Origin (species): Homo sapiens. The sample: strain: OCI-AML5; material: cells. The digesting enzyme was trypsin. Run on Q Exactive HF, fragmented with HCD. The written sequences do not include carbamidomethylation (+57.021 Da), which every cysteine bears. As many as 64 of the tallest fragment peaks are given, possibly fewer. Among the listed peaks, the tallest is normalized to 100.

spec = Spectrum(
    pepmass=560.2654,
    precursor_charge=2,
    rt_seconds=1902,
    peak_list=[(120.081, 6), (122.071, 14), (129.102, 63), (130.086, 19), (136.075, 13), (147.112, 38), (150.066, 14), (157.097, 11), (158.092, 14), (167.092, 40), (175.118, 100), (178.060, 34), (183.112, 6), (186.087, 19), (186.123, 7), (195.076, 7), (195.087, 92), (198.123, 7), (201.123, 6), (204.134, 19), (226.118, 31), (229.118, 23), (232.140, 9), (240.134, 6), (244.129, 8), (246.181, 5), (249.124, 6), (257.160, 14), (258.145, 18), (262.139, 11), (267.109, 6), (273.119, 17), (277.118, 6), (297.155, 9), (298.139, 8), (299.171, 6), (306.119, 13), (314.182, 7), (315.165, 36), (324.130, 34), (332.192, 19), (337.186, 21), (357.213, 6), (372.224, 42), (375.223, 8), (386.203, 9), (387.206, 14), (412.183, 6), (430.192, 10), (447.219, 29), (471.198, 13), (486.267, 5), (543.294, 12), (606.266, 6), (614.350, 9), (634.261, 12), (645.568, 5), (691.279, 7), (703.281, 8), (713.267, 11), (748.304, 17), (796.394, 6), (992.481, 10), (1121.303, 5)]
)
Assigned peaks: {"y1 +K": 147.112, "y3 +PQ": 372.224, "y4 +N": 486.267, "y6 +FY": 796.394, "b2 +GH": 195.087, "b3 +E": 324.130, "b4 +F": 471.198, "b5 +Y": 634.261, "b6 +N": 748.304, "y1-H2O": 129.102, "y1-NH3": 130.086, "y2-H2O": 257.160, "y2-NH3": 258.145, "b3-H2O": 306.119, "a2": 167.092, "a5": 606.266, "imm(F)": 120.081, "imm(Y)": 136.075}
Proposed sequence: GHEFYNPQK
Assignment confidence: 99%
Modified residues: none
Chemical formula: C51H70N14O15
Intensity explained: 41%
Bonds covered: 6 of 8